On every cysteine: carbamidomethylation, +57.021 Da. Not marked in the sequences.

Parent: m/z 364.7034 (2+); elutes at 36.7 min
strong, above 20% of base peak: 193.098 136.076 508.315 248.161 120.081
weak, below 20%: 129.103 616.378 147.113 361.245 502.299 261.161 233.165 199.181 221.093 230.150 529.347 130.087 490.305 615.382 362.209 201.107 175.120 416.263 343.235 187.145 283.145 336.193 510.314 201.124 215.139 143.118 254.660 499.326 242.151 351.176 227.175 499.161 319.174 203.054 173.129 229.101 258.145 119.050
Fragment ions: y1 147.113, y2 248.161, y3 361.245, y4 508.315, y4^2 254.660, y5^2 336.193, b2 221.093, y1-18 129.103, y1-17 130.087, y2-18 230.150, y3-18 343.235, y4-18 490.305, a2 193.098, int LT-28 187.145, int LT 215.139, int FL-28 233.165, int FL 261.161, int FLT 362.209, imm. F 120.081, imm. Y 136.076
Best hit: GYFLTK
Confidence: almost certain
Could also be: none
Monoisotopic mass: 727.3905 Da; Precursor mass error: +2.4 ppm; Source protein: Ubiquitin-conjugating enzyme E2 S (UBE2S, Q16763); Location: 77-82; Neutral mass: 727.392 Da; Order taken from the database: none

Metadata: Source species: Homo sapiens. Protein cleavage by trypsin. Fragmentation used: HCD.